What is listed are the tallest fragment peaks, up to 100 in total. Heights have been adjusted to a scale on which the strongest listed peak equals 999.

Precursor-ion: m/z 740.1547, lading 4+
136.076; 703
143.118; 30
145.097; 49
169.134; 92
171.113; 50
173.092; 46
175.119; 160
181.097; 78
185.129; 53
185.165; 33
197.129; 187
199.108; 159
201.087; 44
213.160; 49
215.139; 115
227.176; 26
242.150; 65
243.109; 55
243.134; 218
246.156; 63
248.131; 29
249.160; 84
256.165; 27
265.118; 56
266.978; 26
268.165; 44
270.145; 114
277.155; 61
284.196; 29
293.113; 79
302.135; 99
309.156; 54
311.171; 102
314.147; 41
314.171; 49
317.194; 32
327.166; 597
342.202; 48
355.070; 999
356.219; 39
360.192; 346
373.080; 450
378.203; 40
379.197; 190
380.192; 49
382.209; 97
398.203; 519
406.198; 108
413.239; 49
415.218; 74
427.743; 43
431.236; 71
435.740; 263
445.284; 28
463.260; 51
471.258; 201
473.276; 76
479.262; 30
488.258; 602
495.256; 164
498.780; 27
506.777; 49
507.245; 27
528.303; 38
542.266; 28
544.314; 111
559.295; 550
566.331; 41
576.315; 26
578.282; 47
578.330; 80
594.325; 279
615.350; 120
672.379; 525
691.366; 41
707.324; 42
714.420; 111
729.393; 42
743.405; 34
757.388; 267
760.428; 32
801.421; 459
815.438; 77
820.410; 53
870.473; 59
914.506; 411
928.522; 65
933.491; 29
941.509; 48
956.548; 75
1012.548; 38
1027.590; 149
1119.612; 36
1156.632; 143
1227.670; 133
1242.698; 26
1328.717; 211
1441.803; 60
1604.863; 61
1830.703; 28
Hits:
1. [+42.0106]-VGAGAPVYLAAVLEYLTAEILELAGNAAR - high, 99%
Modified residues: acetylation on the N-terminus
Share of listed intensity explained: 74%
Order taken from the database: V1-G2, V12-E14
Annotation: 175.119 y1+ +R | 246.156 y2+ +A | 317.194 y3+ +A | 431.236 y4+ +N | 488.258 y5+ +G | 559.295 y6+ +A | 672.379 y7+ +L | 801.421 y8+ +E | 914.506 y9+ +L | 1027.590 y10+ +I | 1156.632 y11+ +E | 1227.670 y12+ +A | 1328.717 y13+ +T | 1441.803 y14+ +L | 1604.863 y15+ +Y | 199.108 b2+ +[+42.0106]-VG | 270.145 b3+ +A | 327.166 b4+ +G | 398.203 b5+ +A | 495.256 b6+ +P | 594.325 b7+ +V | 757.388 b8+ +Y | 870.473 b9+ +L | 941.509 b10+ +A | 1012.548 b11+ +A | 542.266 y6-NH3+ | 181.097 b2-H2O+ | 309.156 b4-H2O+ | 380.192 b5-H2O+ | 576.315 b7-H2O+ | 171.113 a2+ | 242.150 a3+ | 566.331 a7+ | 729.393 a8+ | 145.097 internal TA-CO | 169.134 internal PV-CO | 173.092 internal TA | 185.129 internal LA | 185.165 internal VL-CO | 197.129 internal PV | 201.087 internal AE | 213.160 internal VL | 215.139 internal LT | 227.176 internal IL | 243.109 internal AGN | 243.134 internal LE | 249.160 internal YL-CO | 256.165 internal LAA | 265.118 internal EY-CO | 268.165 internal APV | 277.155 internal YL | 284.196 internal AVL | 293.113 internal EY | 302.135 internal TAE | 314.147 internal AGNA | 314.171 internal AEI | 342.202 internal VLE | 356.219 internal EIL | 360.192 internal PVY | 378.203 internal YLT | 406.198 internal LEY | 413.239 internal AVLE | 415.218 internal LTAE | 473.276 internal PVYL | 507.245 internal EYLT | 544.314 internal PVYLA | 615.350 internal PVYLAA | 136.076 imm. Y

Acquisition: Origin (species): Homo sapiens. Conditions of this sample: clinical group: histologically normal; time: fetal; material: heart; extract: SDS-PAGE gel protein fractionation; method: gel fractionation, LTQ Orbitrap Velos; fraction: 23. Enzyme: trypsin. Spectra were acquired by HCD fragmentation.